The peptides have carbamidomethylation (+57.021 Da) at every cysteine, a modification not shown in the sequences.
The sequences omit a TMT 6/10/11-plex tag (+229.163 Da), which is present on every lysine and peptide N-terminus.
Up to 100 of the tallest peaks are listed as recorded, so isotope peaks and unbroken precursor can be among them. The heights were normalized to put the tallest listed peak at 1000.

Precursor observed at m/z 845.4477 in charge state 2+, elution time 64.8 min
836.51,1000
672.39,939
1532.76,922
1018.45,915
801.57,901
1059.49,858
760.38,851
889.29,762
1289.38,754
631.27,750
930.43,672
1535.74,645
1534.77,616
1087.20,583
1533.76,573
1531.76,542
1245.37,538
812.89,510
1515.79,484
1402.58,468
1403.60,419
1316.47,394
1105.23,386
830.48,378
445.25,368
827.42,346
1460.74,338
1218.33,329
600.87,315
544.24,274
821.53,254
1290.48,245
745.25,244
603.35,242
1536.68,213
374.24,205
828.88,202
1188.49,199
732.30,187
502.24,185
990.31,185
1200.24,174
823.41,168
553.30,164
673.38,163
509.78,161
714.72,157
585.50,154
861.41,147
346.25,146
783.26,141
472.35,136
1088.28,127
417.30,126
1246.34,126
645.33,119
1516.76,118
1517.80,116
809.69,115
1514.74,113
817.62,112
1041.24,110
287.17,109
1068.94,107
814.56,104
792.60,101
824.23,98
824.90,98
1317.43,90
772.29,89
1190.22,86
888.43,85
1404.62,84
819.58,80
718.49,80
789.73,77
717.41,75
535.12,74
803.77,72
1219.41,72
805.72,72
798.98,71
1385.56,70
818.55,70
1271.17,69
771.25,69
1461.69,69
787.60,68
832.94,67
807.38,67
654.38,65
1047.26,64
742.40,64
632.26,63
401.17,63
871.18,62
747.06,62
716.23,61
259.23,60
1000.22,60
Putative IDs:
1. GSAGEEEESLAILR (99%)
Modifications: only the fixed ones; Chemical formula: C68[13C]4H121N18[15N]O27; Monoisotopic mass: 1688.8784 Da; Protein: Guanine nucleotide exchange factor DBS (MCF2L, O15068); Residues: 619-632; Organism: Homo sapiens; Observed mass: 1688.881 Da
Fragment matches: 259.23 [a(1)]; 287.17 [b(1)]; 346.25 [a(2)]; 374.24 [b(2)]; 401.17 [y(3)]; 417.30 [a(3)]; 445.25 [b(3)]; 472.35 [y(4)]; 502.24 [b(4)]; 585.50 [y(5)]; 603.35 [a(5)]; 631.27 [b(5)]; 632.26 [b(5) 13C]; 654.38 [y(6)-H2O]; 672.39 [y(6)]; 673.38 [y(6) 13C]; 732.30 [a(6)]; 742.40 [b(6)-H2O]; 760.38 [b(6)]; 801.57 [y(7)]; 836.51 [p-H2O^2+]; 871.18 [b(7)-H2O]; 889.29 [b(7)]; 930.43 [y(8)]; 1000.22 [b(8)-H2O]; 1018.45 [b(8)]; 1059.49 [y(9)]; 1105.23 [b(9)]; 1188.49 [y(10)]; 1218.33 [b(10)]; 1219.41 [b(10) 13C]; 1245.37 [y(11)]; 1246.34 [y(11) 13C]; 1289.38 [b(11)]; 1290.48 [b(11) 13C]; 1316.47 [y(12)]; 1317.43 [y(12) 13C]; 1402.58 [b(12)]; 1403.60 [y(13)]; 1404.62 [y(13) 13C]; 1515.79 [b(13)]; 1516.76 [b(13) 13C]

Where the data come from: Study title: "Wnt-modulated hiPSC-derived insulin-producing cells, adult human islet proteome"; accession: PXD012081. Taxonomy: Homo sapiens. Enzyme used for proteolysis: trypsin. MS2 spectra: CID, acquired on Orbitrap Fusion. Fragment m/z values are accurate only to about 0.5.